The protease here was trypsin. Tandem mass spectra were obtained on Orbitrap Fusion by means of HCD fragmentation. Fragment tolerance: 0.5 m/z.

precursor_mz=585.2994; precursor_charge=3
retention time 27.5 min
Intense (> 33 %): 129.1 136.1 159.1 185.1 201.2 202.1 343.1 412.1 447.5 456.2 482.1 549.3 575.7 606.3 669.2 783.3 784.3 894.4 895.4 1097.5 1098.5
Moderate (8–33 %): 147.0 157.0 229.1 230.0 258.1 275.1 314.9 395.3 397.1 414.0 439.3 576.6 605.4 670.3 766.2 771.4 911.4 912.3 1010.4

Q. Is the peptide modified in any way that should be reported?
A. No modifications to list.

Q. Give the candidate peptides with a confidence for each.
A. SNNDLISVQNGSLHQK, high

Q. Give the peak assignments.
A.
* 147.0 = y1 +K
* 275.1 = y2 +Q
* 412.1 = y3 +H
* 669.2 = y6 +GSL
* 783.3 = y7 +N
* 911.4 = y8 +Q
* 456.2 = y8^2
* 1010.4 = y9 +V
* 1097.5 = y10 +S
* 549.3 = y10^2
* 202.1 = b2 +SN
* 258.1 = y2-NH3
* 766.2 = y7-NH3
* 414.0 = b4-NH3
* 670.3 = y6+i
* 784.3 = y7+i
* 912.3 = y8+i
* 1098.5 = y10+i

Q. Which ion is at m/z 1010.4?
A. The ion at m/z 1010.4 is y9, corresponding to the last 9 residues (VQNGSLHQK), charge 1+.